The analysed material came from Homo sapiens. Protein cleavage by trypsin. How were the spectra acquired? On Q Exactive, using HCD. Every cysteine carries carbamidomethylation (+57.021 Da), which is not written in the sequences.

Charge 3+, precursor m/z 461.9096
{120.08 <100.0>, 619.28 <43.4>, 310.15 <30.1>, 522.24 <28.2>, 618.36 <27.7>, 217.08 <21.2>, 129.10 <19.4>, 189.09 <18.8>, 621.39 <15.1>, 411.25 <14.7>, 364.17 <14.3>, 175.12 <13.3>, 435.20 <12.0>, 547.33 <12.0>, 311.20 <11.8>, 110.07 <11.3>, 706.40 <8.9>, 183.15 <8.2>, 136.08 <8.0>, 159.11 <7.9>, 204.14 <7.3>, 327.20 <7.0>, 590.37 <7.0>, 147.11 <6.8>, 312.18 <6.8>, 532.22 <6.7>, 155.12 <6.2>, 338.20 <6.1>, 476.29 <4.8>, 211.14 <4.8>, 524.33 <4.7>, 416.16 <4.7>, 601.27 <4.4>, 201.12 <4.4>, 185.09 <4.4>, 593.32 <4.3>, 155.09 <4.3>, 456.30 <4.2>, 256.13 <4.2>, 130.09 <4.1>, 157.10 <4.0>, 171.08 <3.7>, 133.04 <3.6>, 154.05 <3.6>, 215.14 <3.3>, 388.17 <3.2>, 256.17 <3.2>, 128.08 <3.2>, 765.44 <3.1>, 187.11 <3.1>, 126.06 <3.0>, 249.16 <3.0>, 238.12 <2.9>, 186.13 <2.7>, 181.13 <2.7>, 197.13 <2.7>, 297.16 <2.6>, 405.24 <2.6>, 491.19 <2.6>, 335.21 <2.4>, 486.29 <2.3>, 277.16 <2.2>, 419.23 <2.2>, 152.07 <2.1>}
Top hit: KYLAAAFPSACGK - 99%
Elemental formula: C63H98N16O17S
Error: +3.8 ppm
Matched intensity: 63%
Cleavages seen: 9 of 12
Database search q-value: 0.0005
Species: Homo sapiens
Order not shown by the fragments: K1-A4
Peak annotations: 120.08 -> immonium F, 129.10 -> y1-H2O, 130.09 -> y1-NH3, 133.04 -> immonium C(cam), 136.08 -> immonium Y, 147.11 -> y1, 157.10 -> PS-CO internal, 185.09 -> PS internal, 186.13 -> y2-H2O, 187.11 -> y2-NH3, 204.14 -> y2, 238.12 -> PSA-H2O internal, 249.16 -> YL-CO internal, 256.13 -> PSA internal, 256.17 -> LAA internal, 277.16 -> YL internal, 310.15 -> y6++, 327.20 -> LAAA internal, 364.17 -> y3, 416.16 -> PSAC internal, 419.23 -> YLAA internal, 435.20 -> y4, 476.29 -> b4, 522.24 -> y5, 547.33 -> b5, 590.37 -> a6, 601.27 -> y6-H2O, 618.36 -> b6, 619.28 -> y6, 765.44 -> b7